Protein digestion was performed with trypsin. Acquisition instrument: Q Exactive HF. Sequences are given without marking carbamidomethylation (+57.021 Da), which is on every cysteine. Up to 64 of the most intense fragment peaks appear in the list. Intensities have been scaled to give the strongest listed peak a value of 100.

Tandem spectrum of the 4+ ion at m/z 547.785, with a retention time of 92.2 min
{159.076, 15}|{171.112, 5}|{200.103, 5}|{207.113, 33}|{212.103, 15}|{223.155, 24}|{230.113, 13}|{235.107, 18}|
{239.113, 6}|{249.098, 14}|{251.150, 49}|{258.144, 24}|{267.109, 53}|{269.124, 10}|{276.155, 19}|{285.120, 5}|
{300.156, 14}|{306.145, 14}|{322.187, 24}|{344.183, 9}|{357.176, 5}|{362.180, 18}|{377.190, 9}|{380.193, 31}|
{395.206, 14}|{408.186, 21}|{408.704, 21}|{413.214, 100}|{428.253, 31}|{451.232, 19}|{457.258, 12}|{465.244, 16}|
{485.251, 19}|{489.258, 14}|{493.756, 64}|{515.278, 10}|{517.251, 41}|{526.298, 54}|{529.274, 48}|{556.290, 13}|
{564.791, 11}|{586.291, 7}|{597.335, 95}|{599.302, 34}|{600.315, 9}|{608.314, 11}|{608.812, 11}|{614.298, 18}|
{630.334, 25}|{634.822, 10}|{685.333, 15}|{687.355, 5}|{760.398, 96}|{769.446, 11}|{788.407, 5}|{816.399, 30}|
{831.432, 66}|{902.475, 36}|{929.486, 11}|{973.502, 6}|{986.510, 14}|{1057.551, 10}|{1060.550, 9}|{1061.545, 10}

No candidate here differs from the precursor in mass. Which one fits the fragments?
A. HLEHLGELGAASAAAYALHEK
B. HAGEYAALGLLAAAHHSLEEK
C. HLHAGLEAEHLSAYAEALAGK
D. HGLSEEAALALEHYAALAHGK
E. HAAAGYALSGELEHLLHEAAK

Option A: HLEHLGELGAASAAAYALHEK. Looking at matched b and y ions, we get 26 for A, 1 for B, 1 for C, 1 for D and 0 for E.

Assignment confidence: 99%
Marked peaks: internal AS at 159.076; internal LG at 171.112; internal GAA at 200.103; y3++ at 207.113; internal AAS-H2O at 212.103; a2 at 223.155; internal AAS at 230.113; internal AY at 235.107; internal EH-CO at 239.113; internal EH-H2O at 249.098; b2 at 251.150; y2-H2O at 258.144; internal EH at 267.109; y2 at 276.155; internal LGE at 300.156; internal AAY at 306.145; internal ALH at 322.187; b6++ at 344.183; internal GELG at 357.176; b3-H2O at 362.180; b3 at 380.193; y3-H2O at 395.206; b7++ at 408.704; y3 at 413.214; internal ALHE at 451.232; b8++ at 465.244; y19++++ at 485.251; a4 at 489.258; b9++ at 493.756; b4 at 517.251; y4 at 526.298; b10++ at 529.274; b11++ at 564.791; y5 at 597.335; b12-H2O++ at 599.302; b12++ at 608.314; b12++ M+1 at 608.812; b5 at 630.334; b13-H2O++ at 634.822; b6 at 687.355; y6 at 760.398; a7 at 788.407; b7 at 816.399; y7 at 831.432; y8 at 902.475; b8 at 929.486; y9 at 973.502; b9 at 986.510; b10 at 1057.551; y10 at 1060.550; y10 M+1 at 1061.545